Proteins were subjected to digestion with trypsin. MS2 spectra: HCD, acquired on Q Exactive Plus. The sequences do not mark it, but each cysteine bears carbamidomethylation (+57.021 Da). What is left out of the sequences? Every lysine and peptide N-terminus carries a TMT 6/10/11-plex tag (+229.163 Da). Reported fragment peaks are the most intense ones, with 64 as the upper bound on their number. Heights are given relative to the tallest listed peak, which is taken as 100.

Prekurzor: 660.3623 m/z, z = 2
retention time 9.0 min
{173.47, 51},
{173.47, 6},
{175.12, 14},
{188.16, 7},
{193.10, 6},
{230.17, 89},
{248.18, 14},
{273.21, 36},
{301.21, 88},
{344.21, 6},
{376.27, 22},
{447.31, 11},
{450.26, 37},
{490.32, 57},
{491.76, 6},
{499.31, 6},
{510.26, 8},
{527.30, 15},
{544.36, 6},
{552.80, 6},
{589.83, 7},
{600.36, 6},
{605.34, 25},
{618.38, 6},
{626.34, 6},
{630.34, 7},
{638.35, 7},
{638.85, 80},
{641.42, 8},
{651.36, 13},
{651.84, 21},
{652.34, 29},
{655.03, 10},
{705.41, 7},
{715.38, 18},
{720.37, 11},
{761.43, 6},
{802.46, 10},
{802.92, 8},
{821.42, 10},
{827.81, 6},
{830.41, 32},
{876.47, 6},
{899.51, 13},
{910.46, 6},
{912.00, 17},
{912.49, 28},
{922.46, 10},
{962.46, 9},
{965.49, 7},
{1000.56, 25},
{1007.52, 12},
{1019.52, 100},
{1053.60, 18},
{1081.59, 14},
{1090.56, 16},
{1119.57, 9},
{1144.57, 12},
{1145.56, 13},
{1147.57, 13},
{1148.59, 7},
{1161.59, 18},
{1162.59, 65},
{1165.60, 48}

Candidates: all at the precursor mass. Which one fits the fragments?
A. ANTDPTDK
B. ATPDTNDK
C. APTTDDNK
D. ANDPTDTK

C fits best. Matched b and y ion counts: 4 for A, 8 for B, 13 for C and 4 for D.

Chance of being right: 0.99
Explained peaks:
376.27  y1
490.32  y2
605.34  y3
720.37  y4
821.42  y5
922.46  y6
1019.52  y7
510.26  y7 2+
301.21  b1
499.31  b3
600.36  b4
715.38  b5
830.41  b6
273.21  a1
651.36  parent-H2O 2+
230.17  cleaved tag